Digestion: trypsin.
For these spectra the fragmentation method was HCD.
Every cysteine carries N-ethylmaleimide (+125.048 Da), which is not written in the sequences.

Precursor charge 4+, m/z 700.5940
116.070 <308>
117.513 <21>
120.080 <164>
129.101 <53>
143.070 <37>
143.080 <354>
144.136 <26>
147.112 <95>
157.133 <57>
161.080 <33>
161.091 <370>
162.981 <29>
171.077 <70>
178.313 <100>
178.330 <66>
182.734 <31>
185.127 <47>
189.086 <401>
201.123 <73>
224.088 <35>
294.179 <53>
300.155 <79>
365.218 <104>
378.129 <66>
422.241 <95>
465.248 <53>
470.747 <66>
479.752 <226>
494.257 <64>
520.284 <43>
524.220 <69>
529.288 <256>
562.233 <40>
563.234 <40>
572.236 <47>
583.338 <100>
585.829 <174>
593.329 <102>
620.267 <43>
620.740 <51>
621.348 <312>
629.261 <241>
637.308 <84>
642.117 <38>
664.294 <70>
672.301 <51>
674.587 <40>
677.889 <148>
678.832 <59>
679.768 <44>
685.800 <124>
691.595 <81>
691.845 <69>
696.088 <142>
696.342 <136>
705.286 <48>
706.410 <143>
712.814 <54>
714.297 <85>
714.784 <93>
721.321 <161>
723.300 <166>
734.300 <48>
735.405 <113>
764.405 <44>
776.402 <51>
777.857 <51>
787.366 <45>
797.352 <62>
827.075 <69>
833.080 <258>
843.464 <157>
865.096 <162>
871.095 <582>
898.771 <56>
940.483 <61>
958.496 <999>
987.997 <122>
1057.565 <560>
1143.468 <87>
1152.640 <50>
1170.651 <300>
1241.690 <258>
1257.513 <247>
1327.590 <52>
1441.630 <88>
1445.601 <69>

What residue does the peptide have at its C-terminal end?
Lysine, K.

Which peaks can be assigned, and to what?
imm F (120.080); y1-H2O+ (129.101); y1+ (147.112); int. IA-CO (157.133); a2+ (161.091); b2-H2O+ (171.077); int. IA (185.127); b2+ (189.086); y2+ (294.179); int. DIA (300.155); y3+ (365.218); int. DFD (378.129); y7++ (422.241); int. LVN(+0.98)H (465.248); y8-H2O++ (470.747); y8++ (479.752); y4+ (494.257); y9-H2O++ (520.284); y9++ (529.288); y10++ (585.829); y5+ (593.329); y11++ (621.348); y12++ (677.889); y25++++ (678.832); prec-H2O++++ (696.088); prec-NH3++++ (696.342); y6+ (706.410); b14-H2O++ (714.297); b14-NH3++ (714.784); b14++ (723.300); y13++ (735.405); y23+++ (833.080); y7+ (843.464); y24+++ (871.095); y8-H2O+ (940.483); y8+ (958.496); y18++ (987.997); y9+ (1057.565); y10-H2O+ (1152.640); y10+ (1170.651); y11+ (1241.690); b14+ (1445.601)

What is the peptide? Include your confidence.
STNGNTHLGGEDFDIALVN(+0.98)HIVEAFK
Estimated confidence: very strong, 99%
Close rivals: -